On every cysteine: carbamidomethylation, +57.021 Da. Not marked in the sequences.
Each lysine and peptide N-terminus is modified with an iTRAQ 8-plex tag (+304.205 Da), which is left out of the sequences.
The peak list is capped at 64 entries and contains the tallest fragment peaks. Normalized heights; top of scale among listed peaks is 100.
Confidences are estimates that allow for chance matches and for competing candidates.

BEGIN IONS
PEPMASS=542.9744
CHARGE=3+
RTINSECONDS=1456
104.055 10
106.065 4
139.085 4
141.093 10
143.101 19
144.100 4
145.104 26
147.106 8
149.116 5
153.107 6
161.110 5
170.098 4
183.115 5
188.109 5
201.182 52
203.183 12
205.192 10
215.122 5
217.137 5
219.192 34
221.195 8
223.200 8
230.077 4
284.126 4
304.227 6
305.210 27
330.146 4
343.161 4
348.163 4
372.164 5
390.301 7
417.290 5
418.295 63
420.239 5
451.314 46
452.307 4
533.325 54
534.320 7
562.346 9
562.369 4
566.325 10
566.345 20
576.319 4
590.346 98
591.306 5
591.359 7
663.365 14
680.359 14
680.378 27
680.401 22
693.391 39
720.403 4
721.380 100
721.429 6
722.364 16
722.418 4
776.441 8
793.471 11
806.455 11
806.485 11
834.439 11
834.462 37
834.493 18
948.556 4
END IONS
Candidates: {"LN(deam)GMLLNDK": "favoured, 65%", "LN(deam)GMLINDK": "outside chance, 30%"}
Mass alone cannot separate the I and L versions.
Measured neutral mass: 1625.901 Da
Peak labels (top candidate): y1 (451.314), y2 (566.345), y3 (680.378), y4 (793.471), b1 (418.295), b2 (533.325), b3 (590.346), b4 (721.380), b5 (834.462), y3-NH3 (663.365), y4-NH3 (776.441), a1 (390.301), a3 (562.346), a4 (693.391), int. ND (230.077), int. LND (343.161), imm M (104.055), cleaved tag (305.210), b2 13C (534.320), b3 13C (591.359)

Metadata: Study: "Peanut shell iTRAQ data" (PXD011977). In terms of species, the sample is from Arachis hypogaea. The sample: run type: fraction series; material: shell; extract: high-pH reversed-phase peptide fraction; itraq channels: mixed treatment conditions. Proteolysis was carried out with trypsin. Instrument = TripleTOF 5600.